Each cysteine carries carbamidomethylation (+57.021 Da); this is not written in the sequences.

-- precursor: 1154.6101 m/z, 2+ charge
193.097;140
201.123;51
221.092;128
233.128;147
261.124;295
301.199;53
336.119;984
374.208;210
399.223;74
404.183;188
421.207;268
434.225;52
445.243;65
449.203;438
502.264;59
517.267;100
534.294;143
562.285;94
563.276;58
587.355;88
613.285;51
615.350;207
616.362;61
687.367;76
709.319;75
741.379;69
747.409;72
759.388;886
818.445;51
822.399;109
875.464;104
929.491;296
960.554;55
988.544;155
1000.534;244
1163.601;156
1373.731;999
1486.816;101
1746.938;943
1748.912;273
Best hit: GYDLIPYLPLYAGIPVESAEK [99%]
Theoretical neutral mass: 2307.2039 Da
Precursor mass error: +0.8 ppm
Cleavages seen: 12 of 20
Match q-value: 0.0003
From protein: Glycosyl hydrolase, family 2 (PBR_1220, D8DV20)
Taxon: Segatella baroniae
Order taken from the database: G1-Y2, P6-Y7, P9-L10, G13-I14, P15-V16, S18-K21
What each peak is: {"a2+": 193.097, "b2+": 221.092, "int PY-CO": 233.128, "int PY": 261.124, "b3+": 336.119, "int IPY": 374.208, "a4+": 421.207, "y4+": 434.225, "int PLYA": 445.243, "b4+": 449.203, "int PLYAG": 502.264, "a5+": 534.294, "b5+": 562.285, "y5+": 563.276, "int PVESAE": 613.285, "int PLYAGI": 615.350, "y13++": 687.367, "y7-H2O+": 741.379, "int PYLPLY": 747.409, "y7+": 759.388, "b7+": 822.399, "y9+": 929.491, "y10+": 1000.534, "y11+": 1163.601, "y13+": 1373.731, "y14+": 1486.816, "y16+": 1746.938}

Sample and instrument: Sample: Segatella baroniae B14. Experimental condition: strain: B14; material: cells; medium: M2-B. Digestion was done with trypsin. Instrument: Q Exactive HF; fragmentation: HCD.